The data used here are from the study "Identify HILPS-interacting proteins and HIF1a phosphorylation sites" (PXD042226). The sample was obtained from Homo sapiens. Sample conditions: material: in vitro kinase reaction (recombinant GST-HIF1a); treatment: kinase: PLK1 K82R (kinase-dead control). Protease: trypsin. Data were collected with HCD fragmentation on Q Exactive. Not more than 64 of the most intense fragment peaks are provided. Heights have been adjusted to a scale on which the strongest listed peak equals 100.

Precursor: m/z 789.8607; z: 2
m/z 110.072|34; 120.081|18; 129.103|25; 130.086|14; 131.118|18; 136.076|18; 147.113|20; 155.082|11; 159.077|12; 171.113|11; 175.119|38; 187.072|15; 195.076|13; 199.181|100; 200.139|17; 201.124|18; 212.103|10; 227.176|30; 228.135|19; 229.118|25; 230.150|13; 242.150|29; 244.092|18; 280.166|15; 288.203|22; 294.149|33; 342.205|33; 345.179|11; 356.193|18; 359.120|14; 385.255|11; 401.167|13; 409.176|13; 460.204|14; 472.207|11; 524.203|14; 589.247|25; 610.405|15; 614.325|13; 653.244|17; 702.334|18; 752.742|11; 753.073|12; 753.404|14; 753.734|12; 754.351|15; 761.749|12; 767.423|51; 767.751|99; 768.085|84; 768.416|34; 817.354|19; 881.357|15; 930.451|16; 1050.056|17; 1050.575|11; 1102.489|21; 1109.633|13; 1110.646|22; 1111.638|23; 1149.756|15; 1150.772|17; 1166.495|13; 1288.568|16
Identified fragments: 147.113 = y1 +K | 294.149 = y2 +M[Oxidation] | 409.176 = y3 +D | 524.203 = y4 +D | 653.244 = y5 +E | 881.357 = y7 +DI | 1166.495 = y10 +GDL | 227.176 = b2 +LL | 342.205 = b3 +D | 129.103 = y1-H2O | 130.086 = y1-NH3 | 230.150 = y2-CH4SO | 345.179 = y3-CH4SO | 460.204 = y4-CH4SO | 589.247 = y5-CH4SO | 702.334 = y6-CH4SO | 817.354 = y7-CH4SO | 1102.489 = y10-CH4SO | 199.181 = a2 | 244.092 = internal DAG | 359.120 = internal DAGD | 401.167 = internal GDLD
Best hit: LLDAGDLDIEDDM[Oxidation]K, strong
PTMs: oxidation on M13
Molecular formula: C65H107N15O28S
Calculated monoisotopic mass: 1577.7131 Da
Error: -3.9 ppm
Backbone bonds with an ion: 9 of 13
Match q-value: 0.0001
Protein: Hypoxia-inducible factor 1-alpha (HIF1A, Q16665)